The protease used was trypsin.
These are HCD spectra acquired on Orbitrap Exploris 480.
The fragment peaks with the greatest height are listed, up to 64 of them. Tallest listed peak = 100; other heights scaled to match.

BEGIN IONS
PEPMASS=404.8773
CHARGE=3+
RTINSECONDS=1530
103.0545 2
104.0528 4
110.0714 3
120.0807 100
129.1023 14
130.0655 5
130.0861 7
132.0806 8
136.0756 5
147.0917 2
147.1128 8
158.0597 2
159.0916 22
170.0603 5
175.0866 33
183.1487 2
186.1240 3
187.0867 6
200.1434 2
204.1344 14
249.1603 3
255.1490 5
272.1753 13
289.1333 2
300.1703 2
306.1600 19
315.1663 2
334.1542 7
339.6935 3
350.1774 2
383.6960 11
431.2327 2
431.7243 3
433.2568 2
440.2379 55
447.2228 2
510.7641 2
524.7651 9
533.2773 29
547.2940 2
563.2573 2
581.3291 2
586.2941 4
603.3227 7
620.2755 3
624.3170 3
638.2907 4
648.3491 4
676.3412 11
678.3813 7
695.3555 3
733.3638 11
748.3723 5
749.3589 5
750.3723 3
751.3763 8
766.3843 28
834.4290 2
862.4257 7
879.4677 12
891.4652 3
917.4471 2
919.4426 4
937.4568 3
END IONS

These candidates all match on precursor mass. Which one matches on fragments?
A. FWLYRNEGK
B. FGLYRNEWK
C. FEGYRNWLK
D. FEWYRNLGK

Candidate A, FWLYRNEGK. Matched b and y ions stand at 10 for A, 3 for B, 4 for C and 3 for D.

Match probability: 99%
Identified fragments: 120.0807: Imm-F, 440.2379: y7^2, 533.2773: y8^2, 766.3843: y6, 159.0916: Imm-W, 306.1600: a2, 204.1344: y2, 129.1023: y1-H2O, 272.1753: WL-CO internal, 879.4677: y7, 383.6960: y6^2, 524.7651: y8-NH3^2, 147.1128: y1, 130.0861: y1-NH3, 603.3227: y5, 334.1542: b2, 749.3589: y6-NH3, 136.0756: Imm-Y, 748.3723: y6-H2O, 586.2941: y5-NH3, 186.1240: y2-H2O, 431.7243: b6-H2O^2, 563.2573: YRNE internal, 300.1703: WL internal, 433.2568: LYR internal, 447.2228: y4, 315.1663: y3-H2O, 431.2327: y7-H2O^2